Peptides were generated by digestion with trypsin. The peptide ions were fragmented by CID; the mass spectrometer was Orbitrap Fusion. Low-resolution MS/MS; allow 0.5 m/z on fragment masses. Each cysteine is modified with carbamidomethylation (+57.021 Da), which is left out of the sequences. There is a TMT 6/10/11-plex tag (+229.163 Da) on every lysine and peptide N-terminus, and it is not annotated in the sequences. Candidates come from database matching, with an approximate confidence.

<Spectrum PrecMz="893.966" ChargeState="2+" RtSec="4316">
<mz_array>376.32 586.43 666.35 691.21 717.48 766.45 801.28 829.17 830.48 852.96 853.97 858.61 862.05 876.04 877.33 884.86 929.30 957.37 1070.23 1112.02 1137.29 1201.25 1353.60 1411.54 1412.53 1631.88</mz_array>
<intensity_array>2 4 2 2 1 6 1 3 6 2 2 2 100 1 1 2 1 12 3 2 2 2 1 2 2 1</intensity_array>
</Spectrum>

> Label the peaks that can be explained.
y1 +K = 376.32, y3 +PL = 586.43, y5 +PM[+15.9949] = 830.48, b4 = 829.17, b5 +Q = 957.37, p-H2O++ = 884.86

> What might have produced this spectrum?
{"ECFYQPM[+15.9949]PLK": "99%"}

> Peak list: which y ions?
y1, y3 and y5.

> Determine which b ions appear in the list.
b4 and b5.

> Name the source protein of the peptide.
Transmembrane emp24 domain-containing protein 5 (TMED5, Q9Y3A6), residues 46 to 55.